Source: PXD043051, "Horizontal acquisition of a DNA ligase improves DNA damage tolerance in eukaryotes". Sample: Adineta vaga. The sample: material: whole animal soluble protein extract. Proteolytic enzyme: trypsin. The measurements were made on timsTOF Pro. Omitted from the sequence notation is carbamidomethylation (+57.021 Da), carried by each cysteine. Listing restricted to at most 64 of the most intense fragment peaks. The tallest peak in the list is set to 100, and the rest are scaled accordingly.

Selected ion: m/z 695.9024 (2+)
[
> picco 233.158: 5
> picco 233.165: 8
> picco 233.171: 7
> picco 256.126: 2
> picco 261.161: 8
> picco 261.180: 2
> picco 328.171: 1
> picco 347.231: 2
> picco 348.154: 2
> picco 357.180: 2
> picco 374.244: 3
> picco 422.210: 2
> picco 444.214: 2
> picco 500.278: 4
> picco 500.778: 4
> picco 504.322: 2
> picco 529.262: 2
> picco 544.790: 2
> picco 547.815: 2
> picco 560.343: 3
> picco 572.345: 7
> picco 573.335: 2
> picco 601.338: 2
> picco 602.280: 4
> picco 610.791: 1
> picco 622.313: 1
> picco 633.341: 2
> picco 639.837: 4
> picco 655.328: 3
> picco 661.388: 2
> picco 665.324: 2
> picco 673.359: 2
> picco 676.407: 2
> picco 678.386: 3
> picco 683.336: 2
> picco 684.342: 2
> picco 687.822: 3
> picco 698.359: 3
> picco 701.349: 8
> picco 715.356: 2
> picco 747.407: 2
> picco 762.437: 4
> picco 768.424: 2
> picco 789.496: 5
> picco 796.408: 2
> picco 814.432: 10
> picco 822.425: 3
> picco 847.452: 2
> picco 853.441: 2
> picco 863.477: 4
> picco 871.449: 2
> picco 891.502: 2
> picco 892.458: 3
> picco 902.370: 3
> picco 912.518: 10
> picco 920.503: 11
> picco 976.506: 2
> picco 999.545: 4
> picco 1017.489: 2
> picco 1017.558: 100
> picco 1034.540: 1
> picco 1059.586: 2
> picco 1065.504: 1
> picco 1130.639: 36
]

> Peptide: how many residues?
14 amino acid residues.

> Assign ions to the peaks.
560.34,y6
661.39,y7 +T
762.44,y8 +T
863.48,y9 +T
920.50,y10 +G
1017.56,y11 +P
1130.64,y12 +L
261.16,b2 +FL
374.24,b3 +L
999.55,y11-H2O
500.28,y11-H2O^2+
500.78,y11-NH3^2+
233.17,a2

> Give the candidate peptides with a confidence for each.
FLLPGTTTGSVIGK [0.99]

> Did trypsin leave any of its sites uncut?
No, none.

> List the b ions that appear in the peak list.
b2 and b3.